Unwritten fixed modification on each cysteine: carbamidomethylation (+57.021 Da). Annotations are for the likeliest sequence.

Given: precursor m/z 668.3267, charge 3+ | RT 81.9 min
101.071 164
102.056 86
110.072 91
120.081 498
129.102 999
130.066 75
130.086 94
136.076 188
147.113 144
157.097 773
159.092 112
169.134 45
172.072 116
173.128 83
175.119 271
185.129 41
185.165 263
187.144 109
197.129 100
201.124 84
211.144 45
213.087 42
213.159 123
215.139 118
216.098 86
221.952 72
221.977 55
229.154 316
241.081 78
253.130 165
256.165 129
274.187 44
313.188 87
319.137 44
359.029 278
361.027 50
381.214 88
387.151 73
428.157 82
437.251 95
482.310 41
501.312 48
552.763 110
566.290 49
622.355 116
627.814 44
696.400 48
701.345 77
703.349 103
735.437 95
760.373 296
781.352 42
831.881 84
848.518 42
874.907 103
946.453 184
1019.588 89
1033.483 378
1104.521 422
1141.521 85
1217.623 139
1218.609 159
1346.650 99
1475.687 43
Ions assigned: a1 at 129.10; b1 at 157.10; y9 at 1104.52; y8 at 1033.48; y6 at 760.37; y1 at 175.12; immonium Y at 136.08; y7 at 946.45; immonium Q at 101.07; b2 at 256.17; immonium W at 159.09; y9^2 at 552.76; y5 at 703.35; y11 at 1346.65; y3 at 437.25; immonium H at 110.07; b3 at 313.19; internal SQ at 216.10; immonium E at 102.06; internal QEE at 387.15; y4 at 566.29; y2 at 274.19; y12 at 1475.69; internal LA at 185.13
Sequence: [Carbamyl]-LVGSQEELASWGHEYVR - 99%
PTMs: carbamylation on the N-terminus; Chemical formula: C88H131N25O29; Calculated mass: 2001.9545 Da; Share of listed intensity explained: 53%; Source protein: 26S proteasome non-ATPase regulatory subunit 2 (PSMD2, Q13200); Neutral mass: 2001.958 Da

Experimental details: Organism of origin: Homo sapiens. Conditions of this sample: material: liver tissue; method: LC-MS/MS, Q Exactive HF. Digestion of the proteins employed trypsin. The peptide ions were fragmented by HCD.